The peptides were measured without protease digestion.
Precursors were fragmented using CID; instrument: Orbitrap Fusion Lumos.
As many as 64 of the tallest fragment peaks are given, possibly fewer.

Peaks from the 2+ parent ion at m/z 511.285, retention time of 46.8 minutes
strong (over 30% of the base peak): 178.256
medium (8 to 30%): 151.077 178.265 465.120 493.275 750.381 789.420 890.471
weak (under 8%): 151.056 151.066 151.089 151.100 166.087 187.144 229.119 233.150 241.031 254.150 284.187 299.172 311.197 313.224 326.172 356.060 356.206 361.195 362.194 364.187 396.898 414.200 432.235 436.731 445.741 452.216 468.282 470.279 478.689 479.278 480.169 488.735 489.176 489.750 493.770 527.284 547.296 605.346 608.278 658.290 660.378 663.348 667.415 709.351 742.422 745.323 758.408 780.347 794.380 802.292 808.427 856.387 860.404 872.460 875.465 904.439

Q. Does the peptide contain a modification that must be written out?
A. Yes. What should be reported: oxidation on M5.

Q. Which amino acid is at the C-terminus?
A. Leucine or isoleucine [L/I].

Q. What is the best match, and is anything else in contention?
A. KLASM[Oxidation]LETL
Reliability: secure

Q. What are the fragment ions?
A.
233.150: y2
362.194: y3
709.351: y6
313.224: b3
547.296: b5
660.378: b6
789.420: b7
890.471: b8
445.741: b8 2+
875.465: y8-H2O
872.460: b8-H2O
436.731: b8-H2O 2+

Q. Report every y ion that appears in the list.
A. y2, y3 and y6.

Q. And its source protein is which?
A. Caveolae-associated protein 3 (CAVIN3, Q969G5), residues 31 to 39.

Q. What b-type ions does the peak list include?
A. b3, b5, b6, b7 and b8.

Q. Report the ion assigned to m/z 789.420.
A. m/z 789.420 is due to b7, that is, the first 7 residues (KLASMLE), charge 1+.